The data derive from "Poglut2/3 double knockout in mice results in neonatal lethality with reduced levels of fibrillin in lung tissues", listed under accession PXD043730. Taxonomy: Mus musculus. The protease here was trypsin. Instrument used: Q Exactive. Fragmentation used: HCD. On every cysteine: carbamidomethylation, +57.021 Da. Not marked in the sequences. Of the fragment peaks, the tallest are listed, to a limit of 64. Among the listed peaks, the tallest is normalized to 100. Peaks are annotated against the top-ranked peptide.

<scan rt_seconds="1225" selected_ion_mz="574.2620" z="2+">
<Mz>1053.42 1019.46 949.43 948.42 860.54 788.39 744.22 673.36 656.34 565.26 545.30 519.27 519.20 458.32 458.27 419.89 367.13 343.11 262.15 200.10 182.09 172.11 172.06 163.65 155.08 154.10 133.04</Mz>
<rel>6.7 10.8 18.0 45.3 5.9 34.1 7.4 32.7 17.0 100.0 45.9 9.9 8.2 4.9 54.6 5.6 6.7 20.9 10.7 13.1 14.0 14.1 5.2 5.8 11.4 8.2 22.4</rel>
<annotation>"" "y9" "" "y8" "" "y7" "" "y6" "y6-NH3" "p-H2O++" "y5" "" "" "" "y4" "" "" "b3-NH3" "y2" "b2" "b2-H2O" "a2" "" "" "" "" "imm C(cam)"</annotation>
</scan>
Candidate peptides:
#1 QACDQSPVSR, very high
PTMs: only the fixed ones; Calculated monoisotopic mass: 1146.5088 Da; Matched intensity: 81%; Bond coverage: 7 of 9; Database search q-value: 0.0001; Protein: ADAMTS-like 3 (Adamtsl3, G3UXC7); Position in protein: 635-644; Precursor neutral mass: 1146.509 Da; Order not shown by the fragments: P7-V8, S9-R10